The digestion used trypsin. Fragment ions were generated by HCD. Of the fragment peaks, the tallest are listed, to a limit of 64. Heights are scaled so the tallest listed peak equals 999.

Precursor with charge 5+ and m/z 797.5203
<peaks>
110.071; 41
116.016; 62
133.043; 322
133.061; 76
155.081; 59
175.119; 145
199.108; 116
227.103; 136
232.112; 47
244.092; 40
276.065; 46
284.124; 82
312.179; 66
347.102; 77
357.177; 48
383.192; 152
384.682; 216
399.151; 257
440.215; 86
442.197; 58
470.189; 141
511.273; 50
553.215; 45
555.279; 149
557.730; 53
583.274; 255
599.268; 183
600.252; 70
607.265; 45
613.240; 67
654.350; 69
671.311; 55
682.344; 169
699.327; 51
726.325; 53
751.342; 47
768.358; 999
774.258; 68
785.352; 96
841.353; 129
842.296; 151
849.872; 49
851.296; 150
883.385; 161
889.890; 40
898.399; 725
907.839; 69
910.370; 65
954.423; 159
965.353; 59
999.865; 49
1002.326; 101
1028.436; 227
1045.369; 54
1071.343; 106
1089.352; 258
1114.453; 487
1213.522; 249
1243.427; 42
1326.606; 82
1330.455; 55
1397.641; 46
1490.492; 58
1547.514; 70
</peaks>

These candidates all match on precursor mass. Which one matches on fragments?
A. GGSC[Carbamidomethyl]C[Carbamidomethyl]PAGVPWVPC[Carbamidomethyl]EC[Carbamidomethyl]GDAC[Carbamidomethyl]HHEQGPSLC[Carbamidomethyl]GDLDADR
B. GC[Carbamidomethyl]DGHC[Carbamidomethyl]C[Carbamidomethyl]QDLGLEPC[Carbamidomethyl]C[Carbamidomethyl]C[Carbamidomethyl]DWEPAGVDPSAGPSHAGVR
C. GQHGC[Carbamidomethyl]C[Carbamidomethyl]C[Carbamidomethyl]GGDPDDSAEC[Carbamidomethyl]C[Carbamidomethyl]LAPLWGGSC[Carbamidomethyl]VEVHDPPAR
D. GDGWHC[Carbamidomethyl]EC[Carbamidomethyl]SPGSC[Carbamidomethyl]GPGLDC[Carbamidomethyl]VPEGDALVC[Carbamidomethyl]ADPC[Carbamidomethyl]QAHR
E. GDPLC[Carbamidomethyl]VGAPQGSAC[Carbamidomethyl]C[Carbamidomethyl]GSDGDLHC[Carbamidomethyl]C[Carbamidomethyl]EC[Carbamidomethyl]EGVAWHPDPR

Best fit: D
For the b and y ions, the match counts are 1 for A, 1 for B, 2 for C, 33 for D and 3 for E.

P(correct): 0.99
Fragment ions:
175.119	y1
312.179	y2
511.273	y4
671.311	y5
768.358	y6
384.682	y6(2+)
883.385	y7
442.197	y7(2+)
954.423	y8
1114.453	y9
557.730	y9(2+)
1213.522	y10
607.265	y10(2+)
1326.606	y11
1397.641	y12
699.327	y12(2+)
785.352	y14(2+)
849.872	y15(2+)
898.399	y16(2+)
599.268	y16(3+)
553.215	b5
842.296	b7
1002.326	b8
1089.352	b9
1243.427	b11
1330.455	b12
1490.492	b13
1547.514	b14
774.258	b14(2+)
851.296	b16(2+)
907.839	b17(2+)
965.353	b18(2+)
1045.369	b19(2+)
841.353	y15-NH3(2+)
889.890	y16-NH3(2+)
1071.343	b9-H2O
155.081	internal PG
199.108	internal PE-CO
227.103	internal PE
244.092	internal GDA
276.065	internal DC[Carbamidomethyl]
284.124	internal PEG
347.102	internal C[Carbamidomethyl]AD
357.177	internal GDAL
383.192	internal PGLD
399.151	internal PEGD
470.189	internal PEGDA
583.274	internal PEGDAL
110.071	imm H
133.043	imm C(cam)